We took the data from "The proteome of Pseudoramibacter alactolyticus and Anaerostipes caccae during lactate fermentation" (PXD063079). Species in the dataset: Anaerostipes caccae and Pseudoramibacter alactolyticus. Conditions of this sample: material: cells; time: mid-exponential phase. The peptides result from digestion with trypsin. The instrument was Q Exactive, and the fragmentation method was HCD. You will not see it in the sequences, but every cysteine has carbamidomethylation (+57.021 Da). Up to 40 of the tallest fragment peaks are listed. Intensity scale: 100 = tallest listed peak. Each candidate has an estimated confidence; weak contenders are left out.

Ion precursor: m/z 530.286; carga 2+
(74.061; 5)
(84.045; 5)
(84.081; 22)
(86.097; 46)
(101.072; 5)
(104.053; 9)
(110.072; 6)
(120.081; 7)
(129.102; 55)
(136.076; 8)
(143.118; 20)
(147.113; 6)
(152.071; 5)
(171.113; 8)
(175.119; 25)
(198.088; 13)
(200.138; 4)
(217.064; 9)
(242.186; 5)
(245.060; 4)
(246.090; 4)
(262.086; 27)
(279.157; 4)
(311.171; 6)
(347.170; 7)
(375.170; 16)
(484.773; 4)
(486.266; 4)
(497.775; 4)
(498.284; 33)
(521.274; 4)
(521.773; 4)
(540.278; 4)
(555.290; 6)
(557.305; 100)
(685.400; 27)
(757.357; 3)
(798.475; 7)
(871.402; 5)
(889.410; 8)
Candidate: M[+15.9949]NLKPLGDR
Match confidence: 99%
Lower-ranked matches: -
Modified residues: oxidation on M1 | Formula: C44H78N14O14S | From protein: Co-chaperonin GroES (groS, B0MGN9) | Location: 1-9 | Neutral mass: 1058.557 Da | Residues whose order the peaks leave open: M1-N2, P5-L6, G7-D8
Annotated peaks: immonium K-NH3 at 84.081, immonium L/I at 86.097, immonium M at 104.053, LG-CO internal at 143.118, LG internal at 171.113, y1 at 175.119, b2-CH4SO at 198.088, LK internal at 242.186, b2-NH3 at 245.060, b2 at 262.086, y5++ at 279.157, b3-CH4SO at 311.171, y3 at 347.170, b3 at 375.170, prec-CH4SO++ at 498.284, prec-H2O++ at 521.274, prec-NH3++ at 521.773, y5-NH3 at 540.278, y5 at 557.305, y6 at 685.400